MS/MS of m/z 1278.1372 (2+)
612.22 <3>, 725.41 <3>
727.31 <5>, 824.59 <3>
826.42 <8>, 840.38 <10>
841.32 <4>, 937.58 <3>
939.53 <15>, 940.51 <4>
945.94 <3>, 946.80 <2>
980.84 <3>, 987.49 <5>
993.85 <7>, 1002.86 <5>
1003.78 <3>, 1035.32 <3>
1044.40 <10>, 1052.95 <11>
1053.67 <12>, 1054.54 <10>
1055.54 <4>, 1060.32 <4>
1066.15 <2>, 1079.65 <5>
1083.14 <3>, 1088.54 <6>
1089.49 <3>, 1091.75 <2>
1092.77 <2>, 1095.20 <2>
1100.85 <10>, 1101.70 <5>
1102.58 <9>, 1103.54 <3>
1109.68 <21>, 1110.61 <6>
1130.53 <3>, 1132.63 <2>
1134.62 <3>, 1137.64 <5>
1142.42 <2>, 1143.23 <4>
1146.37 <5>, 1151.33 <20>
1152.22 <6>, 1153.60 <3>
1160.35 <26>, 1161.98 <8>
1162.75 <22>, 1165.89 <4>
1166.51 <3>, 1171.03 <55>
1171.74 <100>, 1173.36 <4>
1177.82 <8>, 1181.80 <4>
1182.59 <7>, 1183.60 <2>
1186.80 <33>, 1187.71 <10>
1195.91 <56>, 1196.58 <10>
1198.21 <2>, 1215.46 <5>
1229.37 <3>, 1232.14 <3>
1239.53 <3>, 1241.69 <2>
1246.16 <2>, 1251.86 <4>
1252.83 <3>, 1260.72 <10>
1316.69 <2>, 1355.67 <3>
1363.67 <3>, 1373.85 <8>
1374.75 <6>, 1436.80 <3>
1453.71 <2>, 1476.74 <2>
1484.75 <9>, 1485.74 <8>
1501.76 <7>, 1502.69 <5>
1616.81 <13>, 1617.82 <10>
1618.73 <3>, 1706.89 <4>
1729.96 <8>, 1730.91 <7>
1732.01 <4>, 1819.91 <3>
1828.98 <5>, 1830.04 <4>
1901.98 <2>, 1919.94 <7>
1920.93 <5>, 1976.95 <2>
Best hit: VDPQTGEVIDQGTLDHLTGQLTAF
Reliability: confident
Modifications: none | Formula: C111H175N29O40 | Calculated monoisotopic mass: 2554.2551 Da | Explained intensity: 48% | Bonds covered: 14 of 23 | From protein: Quinone reductase (chrR, P0AGE7) | Location: 156-179 | Species: Escherichia coli | Neutral mass: 2554.260 Da | Termini: one end was not made by the enzyme | Residues whose order the peaks leave open: V1-D2, P3-E7, T13-L14, H16-T18, Q20-L21
Ion assignments: {"727.31": "b7", "826.42": "b8", "939.53": "b9", "940.51": "b9 isotope", "987.49": "y9", "1054.54": "b10", "1055.54": "b10 isotope", "1102.58": "y10", "1103.54": "y10 isotope", "1109.68": "b21++", "1160.35": "b22++", "1171.03": "y22++", "1182.59": "b11", "1183.60": "b11 isotope", "1186.80": "b23-H2O++", "1195.91": "b23++", "1239.53": "b12", "1316.69": "y12", "1355.67": "y13-H2O", "1373.85": "y13", "1374.75": "y13 isotope", "1436.80": "b14-NH3", "1453.71": "b14", "1484.75": "y14-NH3", "1485.74": "y14-NH3 isotope", "1501.76": "y14", "1502.69": "y14 isotope", "1616.81": "y15", "1617.82": "y15 isotope", "1729.96": "y16", "1730.91": "y16 isotope", "1828.98": "y17", "1830.04": "y17 isotope", "1901.98": "b18-H2O", "1919.94": "b18", "1920.93": "b18 isotope", "1976.95": "b19"}

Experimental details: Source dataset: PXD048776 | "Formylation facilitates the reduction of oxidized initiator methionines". Organism of origin: Escherichia coli. Recorded for this sample: method: C18 nanoLC, Orbitrap Fusion Lumos, positive mode, DDA CID. Enzyme: trypsin. Fragmentation type: CID. Fragments were measured at unit resolution, so match them within 0.5 m/z.